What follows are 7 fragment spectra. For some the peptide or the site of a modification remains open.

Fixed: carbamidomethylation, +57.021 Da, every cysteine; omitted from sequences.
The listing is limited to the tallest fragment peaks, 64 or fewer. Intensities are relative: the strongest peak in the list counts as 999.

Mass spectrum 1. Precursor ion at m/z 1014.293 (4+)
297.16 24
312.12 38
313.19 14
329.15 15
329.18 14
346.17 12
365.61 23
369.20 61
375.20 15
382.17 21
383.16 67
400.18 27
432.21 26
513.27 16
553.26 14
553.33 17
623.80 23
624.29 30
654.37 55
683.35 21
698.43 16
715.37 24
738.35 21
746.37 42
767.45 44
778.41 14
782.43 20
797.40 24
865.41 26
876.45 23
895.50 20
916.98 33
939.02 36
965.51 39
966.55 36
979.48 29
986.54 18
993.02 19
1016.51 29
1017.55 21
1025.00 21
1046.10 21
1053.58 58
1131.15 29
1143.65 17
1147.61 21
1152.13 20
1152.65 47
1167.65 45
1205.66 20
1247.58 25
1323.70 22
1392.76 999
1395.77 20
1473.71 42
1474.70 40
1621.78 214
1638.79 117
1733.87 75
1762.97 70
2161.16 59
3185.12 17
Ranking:
#1 QEAALGAGAAHSEALNFIVNTILAQK[Carbamyl]PELSAQLTAIGHR, probability 40%
Precursor neutral mass: 4053.143 Da
Annotated peaks: 312.12 b3-NH3, 313.19 internal LAQ, 329.15 b3, 369.20 y3, 375.20 internal LNF, 382.17 b4-H2O, 383.16 b4-NH3, 400.18 b4, 513.27 b5, 553.26 b6-NH3, 553.33 y5, 623.80 b14-H2O^2+, 624.29 b7-NH3, 654.37 y6, 746.37 b16^2+, 767.45 y7, 782.43 y14^2+, 876.45 b18^2+, 895.50 y8, 916.98 b19-H2O^2+, 966.55 y9, 986.54 y18-NH3^2+, 1025.00 b21-NH3^2+, 1053.58 y10, 1143.65 y21-NH3^2+, 1152.13 y21^2+, 1247.58 b14-NH3, 1392.76 y13, 1395.77 y25^2+, 1473.71 b16-H2O, 1474.70 b16-NH3, 1621.78 b17-NH3, 1638.79 b17, 1733.87 b18-H2O, 1762.97 y16

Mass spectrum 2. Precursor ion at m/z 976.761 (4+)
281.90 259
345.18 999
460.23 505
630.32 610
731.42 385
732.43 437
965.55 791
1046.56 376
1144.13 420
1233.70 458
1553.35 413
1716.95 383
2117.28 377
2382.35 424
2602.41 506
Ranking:
#1 VAALRDEYGVNAAESAQEVAQVADIVFGAVKPNIM[Oxidation]IK as its M+1 isotope, probability 35%
#2 VAALRDEYGVNAAESAQ[Deamidated]EVAQVADIVFGAVKPNIM[Oxidation]IK, probability 20%
#3 VAALRDEYGVN[Deamidated]AAESAQEVAQVADIVFGAVKPNIM[Oxidation]IK, probability 5%
Precursor neutral mass: 3903.015 Da (M+1 peak)
Annotated peaks under the best match: 630.32 b12^2+, 731.42 y6, 965.55 y18^2+, 1233.70 y11

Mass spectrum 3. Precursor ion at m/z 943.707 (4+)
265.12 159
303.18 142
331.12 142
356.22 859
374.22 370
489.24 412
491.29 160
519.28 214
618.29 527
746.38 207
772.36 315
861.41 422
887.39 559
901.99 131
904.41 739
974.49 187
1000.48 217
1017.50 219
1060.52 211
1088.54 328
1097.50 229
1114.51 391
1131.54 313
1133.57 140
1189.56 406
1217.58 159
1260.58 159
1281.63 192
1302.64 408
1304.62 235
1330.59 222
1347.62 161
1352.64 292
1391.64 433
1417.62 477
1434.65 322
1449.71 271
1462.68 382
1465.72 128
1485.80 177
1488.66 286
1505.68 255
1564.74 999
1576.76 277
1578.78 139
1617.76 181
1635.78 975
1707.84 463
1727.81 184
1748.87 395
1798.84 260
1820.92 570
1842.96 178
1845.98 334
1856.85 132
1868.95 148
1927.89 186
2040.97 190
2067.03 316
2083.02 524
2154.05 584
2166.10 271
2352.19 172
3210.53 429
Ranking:
#1 LLEYPDAALAQHQQELFDALASSENLDK[Carbamyl]EDAQR, probability 90%
Cleavages seen: 18 of 32
Protein match: Nitrate reductase molybdenum cofactor assembly chaperone NarJ (narJ, A0A7H8UGE3)
Precursor neutral mass: 3770.799 Da
Order not shown by the fragments: L1-E3, P5-Q14, F17-D18, D27-K28, Q32-R33
Annotated peaks: 303.18 y2, 331.12 internal SEN, 356.22 b3, 374.22 y3, 489.24 y4, 491.29 a4, 519.28 b4, 618.29 y5, 772.36 y6-NH3, 887.39 y7-NH3, 904.41 y7, 1000.48 y8-NH3, 1017.50 y8, 1114.51 y9-NH3, 1131.54 y9, 1260.58 y10, 1330.59 y11-NH3, 1347.62 y11, 1417.62 y12-NH3, 1434.65 y12, 1488.66 y13-NH3, 1505.68 y13, 1578.78 b14, 1707.84 b15, 1820.92 b16, 2083.02 b18, 2154.05 b19

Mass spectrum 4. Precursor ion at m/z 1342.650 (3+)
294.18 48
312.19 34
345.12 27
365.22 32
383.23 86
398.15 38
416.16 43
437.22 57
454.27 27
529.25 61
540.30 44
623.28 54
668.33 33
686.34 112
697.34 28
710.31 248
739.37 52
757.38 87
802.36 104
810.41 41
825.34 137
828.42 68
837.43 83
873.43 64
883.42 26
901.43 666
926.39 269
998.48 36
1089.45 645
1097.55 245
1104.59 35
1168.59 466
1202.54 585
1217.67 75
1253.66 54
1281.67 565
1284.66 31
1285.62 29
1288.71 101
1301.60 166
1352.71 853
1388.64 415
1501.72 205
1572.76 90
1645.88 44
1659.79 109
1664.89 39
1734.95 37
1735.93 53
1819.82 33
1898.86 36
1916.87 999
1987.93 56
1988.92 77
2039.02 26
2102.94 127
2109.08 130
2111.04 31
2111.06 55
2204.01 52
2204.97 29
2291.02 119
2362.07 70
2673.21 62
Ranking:
#1 ALAHFM[Oxidation]DVPVAIAPTIASTDAPCSALSVIYTDSGEFDR as its M+1 isotope, probability 99%
Cleavages seen: 26 of 37
Precursor neutral mass: 4024.928 Da (M+1 peak)
Order not shown by the fragments: A1-F5, M6-D7, P14-I16, D20-A21, G34-E35, F36-R38
Annotated peaks: 294.18 internal PTI-H2O, 312.19 internal PTI, 345.12 internal PCS, 383.23 internal IAPT, 416.16 internal APCS, 437.22 y3, 529.25 internal PCSAL, 540.30 b5, 623.28 y5, 710.31 y6, 802.36 b7, 825.34 y7, 837.43 b8-CH4SO, 873.43 a8, 883.42 b8-H2O, 901.43 b8, 926.39 y8, 998.48 b9, 1089.45 y9, 1097.55 b10, 1104.59 b11-CH4SO, 1168.59 b11, 1202.54 y10, 1217.67 b12-CH4SO, 1281.67 b12, 1288.71 b13-CH4SO, 1301.60 y11, 1352.71 b13, 1388.64 y12, 1501.72 y13, 1572.76 y14, 1645.88 b16-H2O, 1659.79 y15, 1819.82 y16, 1898.86 y17-H2O, 1916.87 y17, 2102.94 y19, 2109.08 b21, 2204.01 y20, 2291.02 y21, 2362.07 y22

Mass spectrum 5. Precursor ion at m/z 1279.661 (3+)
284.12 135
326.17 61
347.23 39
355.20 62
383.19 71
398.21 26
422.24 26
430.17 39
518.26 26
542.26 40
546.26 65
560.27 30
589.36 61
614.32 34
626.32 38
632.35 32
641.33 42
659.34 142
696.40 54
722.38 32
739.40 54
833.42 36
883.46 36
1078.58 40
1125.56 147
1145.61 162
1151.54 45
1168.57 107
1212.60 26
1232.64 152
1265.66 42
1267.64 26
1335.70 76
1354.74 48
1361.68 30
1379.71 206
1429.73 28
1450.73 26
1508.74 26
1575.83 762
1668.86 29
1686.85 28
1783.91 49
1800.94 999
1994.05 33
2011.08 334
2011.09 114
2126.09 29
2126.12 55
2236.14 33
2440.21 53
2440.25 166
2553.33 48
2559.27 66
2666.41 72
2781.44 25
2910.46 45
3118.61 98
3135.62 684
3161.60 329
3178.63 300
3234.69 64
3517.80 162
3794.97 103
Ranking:
#1 YIGPEVPK[Carbamyl]EDLIWQDPLPQPVFSPSKEDIESLK, probability 90%
Cleavages seen: 17 of 32
Protein match: Catalase-peroxidase (katG, A0A7H8UBD6)
Precursor neutral mass: 3835.961 Da
Order not shown by the fragments: Y1-E5, P7-K8, W13-Q14, P16-L17, P18-Q19, P20-V21, P24-K26, E27-D28, I29-E30, S31-K33
Annotated peaks: 284.12 internal GPE, 326.17 internal PEV, 347.23 y3, 383.19 internal GPEV, 398.21 internal PK[Carbamyl]E, 422.24 internal PQPV, 430.17 internal WQD, 542.26 b5-H2O, 560.27 b5, 589.36 y5, 626.32 internal PK[Carbamyl]EDL, 641.33 b6-H2O, 659.34 b6, 739.40 internal PK[Carbamyl]EDLI, 833.42 y7, 1145.61 y10, 1232.64 y11, 1379.71 y12, 1429.73 b25-H2O^2+, 1575.83 y14, 1686.85 y15-NH3, 1783.91 y16-NH3, 1800.94 y16, 1994.05 y18-NH3, 2011.08 y18, 2126.09 y19, 2236.14 y20-H2O, 2440.25 y21, 2553.33 y22, 2666.41 y23, 2781.44 y24, 2910.46 y25, 3161.60 y27-NH3, 3178.63 y27

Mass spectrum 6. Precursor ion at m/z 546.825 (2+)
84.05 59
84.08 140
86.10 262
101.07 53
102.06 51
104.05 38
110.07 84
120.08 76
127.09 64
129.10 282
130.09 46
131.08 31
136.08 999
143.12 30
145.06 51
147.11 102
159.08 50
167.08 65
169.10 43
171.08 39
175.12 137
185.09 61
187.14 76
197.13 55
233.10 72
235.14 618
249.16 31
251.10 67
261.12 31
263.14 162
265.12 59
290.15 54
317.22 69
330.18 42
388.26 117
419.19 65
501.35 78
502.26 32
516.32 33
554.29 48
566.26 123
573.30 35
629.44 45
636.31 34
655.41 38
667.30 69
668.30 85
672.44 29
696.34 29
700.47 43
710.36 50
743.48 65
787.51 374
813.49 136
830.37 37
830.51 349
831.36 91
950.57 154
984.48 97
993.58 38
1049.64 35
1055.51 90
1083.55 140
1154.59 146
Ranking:
#1 VYSAK[Carbamyl]IAGIK, probability 90%
Cleavages seen: 7 of 9
Protein match: Bifunctional purine biosynthesis protein PurH (purH, A0AB37VE19)
Precursor neutral mass: 1091.635 Da
Order not shown by the fragments: K5-I6, G8-I9
Annotated peaks: 84.08 imm K-NH3, 86.10 imm L/I, 129.10 y1-H2O, 130.09 y1-NH3, 131.08 internal SA-CO, 136.08 imm Y, 147.11 y1, 159.08 internal SA, 235.14 a2, 251.10 internal YS, 263.14 b2, 317.22 y3, 330.18 internal SAK[Carbamyl], 388.26 y4, 655.41 y6-NH3, 672.44 y6, 743.48 y7, 813.49 y8-NH3, 830.51 y8, 993.58 y9

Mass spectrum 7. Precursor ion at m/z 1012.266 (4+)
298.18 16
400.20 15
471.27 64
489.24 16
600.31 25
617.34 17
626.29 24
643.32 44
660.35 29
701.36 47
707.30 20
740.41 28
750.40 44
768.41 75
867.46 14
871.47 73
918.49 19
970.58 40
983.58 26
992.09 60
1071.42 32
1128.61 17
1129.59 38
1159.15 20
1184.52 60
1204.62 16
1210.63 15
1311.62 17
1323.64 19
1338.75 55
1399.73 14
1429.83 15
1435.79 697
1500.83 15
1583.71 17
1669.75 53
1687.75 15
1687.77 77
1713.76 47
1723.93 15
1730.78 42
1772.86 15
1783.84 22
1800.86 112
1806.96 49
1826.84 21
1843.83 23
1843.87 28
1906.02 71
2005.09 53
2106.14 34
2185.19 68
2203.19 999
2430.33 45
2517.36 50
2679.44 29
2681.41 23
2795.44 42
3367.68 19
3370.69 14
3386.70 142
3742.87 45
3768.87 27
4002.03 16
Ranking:
#1 LFNNK[Carbamyl]PDEHLDYSNIPTVVFSHPPIGTVGLTEPQAR, probability 90%
Cleavages seen: 18 of 35
Precursor neutral mass: 4045.035 Da
Order not shown by the fragments: L1-N4, P6-L10, D11-Y12, F20-H22, P24-I25, G26-V28, G29-L30, P33-R36
Annotated peaks: 298.18 internal PTV, 400.20 internal NNK[Carbamyl], 471.27 y4, 489.24 b4, 600.31 y5, 643.32 b5-NH3, 660.35 b5, 701.36 y6, 707.30 internal PDEHLD, 871.47 y8, 1128.61 y11, 1129.59 y31^3+, 1338.75 y13, 1435.79 y14, 1713.76 b14-NH3, 1730.78 b14, 1806.96 y17, 1826.84 b15-NH3, 1843.87 b15, 1906.02 y18, 2005.09 y19, 2106.14 y20, 2185.19 y21-H2O, 2203.19 y21, 2430.33 y23, 2517.36 y24, 2795.44 y26, 3386.70 y31, 3768.87 y34-NH3

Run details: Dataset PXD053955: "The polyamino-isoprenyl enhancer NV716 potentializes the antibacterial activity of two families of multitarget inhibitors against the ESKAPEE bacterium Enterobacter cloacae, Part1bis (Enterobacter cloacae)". The material is from Enterobacter cloacae. The protein sample was treated with trypsin for digestion. Mass spectrometer: Q Exactive Plus. Peaks come from MaxQuant's processed lists, in which most multiply charged fragments are given as 1+.